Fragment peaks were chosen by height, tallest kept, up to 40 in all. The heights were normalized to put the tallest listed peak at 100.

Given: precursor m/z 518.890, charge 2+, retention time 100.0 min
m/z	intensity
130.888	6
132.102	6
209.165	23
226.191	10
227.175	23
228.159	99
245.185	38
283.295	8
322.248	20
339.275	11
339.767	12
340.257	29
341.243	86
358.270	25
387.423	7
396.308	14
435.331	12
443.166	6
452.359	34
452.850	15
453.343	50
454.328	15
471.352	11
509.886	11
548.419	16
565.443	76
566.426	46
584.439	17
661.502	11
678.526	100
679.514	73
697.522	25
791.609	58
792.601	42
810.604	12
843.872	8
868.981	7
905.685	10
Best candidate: LLLLLLLLI
Reliability: 0.35
Also possible: IILLLIIII 0.10; ILLLIIIII 0.10; LLLIIIIII 0.10
The sequence fits with Ile and with Leu.
Neutral mass: 1035.765 Da
Ion assignments for the leading candidate: 132.102 y1 | 209.165 b2-H2O | 227.175 b2 | 245.185 y2 | 322.248 b3-H2O | 340.257 b3 | 358.270 y3 | 435.331 b4-H2O | 453.343 b4 | 471.352 y4 | 509.886 precursor-H2O^2+ | 548.419 b5-H2O | 566.426 b5 | 584.439 y5 | 661.502 b6-H2O | 679.514 b6 | 697.522 y6 | 792.601 b7 | 810.604 y7 | 905.685 b8

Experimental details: Material from Marchantia polymorpha was analysed. Protein cleavage by trypsin. Note that the data were acquired on Orbitrap Exploris 480 with HCD fragmentation.